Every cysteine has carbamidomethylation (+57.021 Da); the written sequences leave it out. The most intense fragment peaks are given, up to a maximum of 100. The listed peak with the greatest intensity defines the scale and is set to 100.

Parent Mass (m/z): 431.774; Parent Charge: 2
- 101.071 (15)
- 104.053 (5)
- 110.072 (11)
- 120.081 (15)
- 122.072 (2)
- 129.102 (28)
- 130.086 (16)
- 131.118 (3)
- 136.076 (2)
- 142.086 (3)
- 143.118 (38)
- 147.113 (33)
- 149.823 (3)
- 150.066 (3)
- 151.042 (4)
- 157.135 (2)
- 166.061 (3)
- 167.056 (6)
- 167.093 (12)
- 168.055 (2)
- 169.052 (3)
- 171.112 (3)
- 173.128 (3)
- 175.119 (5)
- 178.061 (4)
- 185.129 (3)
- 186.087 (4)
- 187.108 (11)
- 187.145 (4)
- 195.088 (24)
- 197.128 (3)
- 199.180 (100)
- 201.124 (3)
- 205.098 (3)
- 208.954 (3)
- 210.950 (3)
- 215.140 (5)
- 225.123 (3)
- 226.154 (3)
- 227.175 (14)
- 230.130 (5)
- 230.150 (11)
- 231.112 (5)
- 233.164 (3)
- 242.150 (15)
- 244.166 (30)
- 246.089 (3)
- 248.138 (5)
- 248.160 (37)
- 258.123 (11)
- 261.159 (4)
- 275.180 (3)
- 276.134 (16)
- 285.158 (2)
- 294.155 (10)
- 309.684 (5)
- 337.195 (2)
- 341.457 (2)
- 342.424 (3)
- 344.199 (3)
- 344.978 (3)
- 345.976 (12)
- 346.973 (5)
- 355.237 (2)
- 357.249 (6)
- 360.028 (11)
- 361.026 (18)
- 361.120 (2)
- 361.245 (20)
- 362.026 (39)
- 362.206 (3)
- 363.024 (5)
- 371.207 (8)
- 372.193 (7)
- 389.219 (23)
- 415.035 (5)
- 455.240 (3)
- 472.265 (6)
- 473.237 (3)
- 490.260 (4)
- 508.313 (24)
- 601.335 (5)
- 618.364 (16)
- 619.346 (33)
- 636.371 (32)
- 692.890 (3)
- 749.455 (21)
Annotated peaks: y1 +K (147.113); y2 +T (248.160); y3 +L (361.245); y4 +F (508.313); y5 +Q (636.371); y6 +L (749.455); b2 +LL (227.175); b3 +Q (355.237); y1-H2O (129.102); y1-NH3 (130.086); y2-H2O (230.150); y5-H2O (618.364); y5-NH3 (619.346); y5-H2O^2 (309.684); a2 (199.180); int. LT-CO (187.145); int. LT-H2O (197.128); int. LT (215.140); int. FL-CO (233.164); int. LQ (242.150); int. QF-CO (248.138); int. FL (261.159); int. QF (276.134); int. FLT-H2O (344.199); int. FLT (362.206); int. LQF (389.219); imm. Q (101.071); imm. F (120.081)
Hits:
1) LLQFLTK (almost certain, 99%)
Molecular formula: C42H71N9O10
Monoisotopic mass: 861.5324 Da
Backbone bonds with an ion: 6 of 6
Source protein: EF-hand domain-containing protein (CHLRE_16g652400v5, A0A2K3CSY2)
Organism: Chlamydomonas reinhardtii
Order taken from the database: none

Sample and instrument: Sample: Chlamydomonas reinhardtii. Sample details: strain: 21gr (CC-1690, mt+); genotype: wild type; material: cilia. Protease used: trypsin. How were the spectra acquired? On Q Exactive HF, using HCD.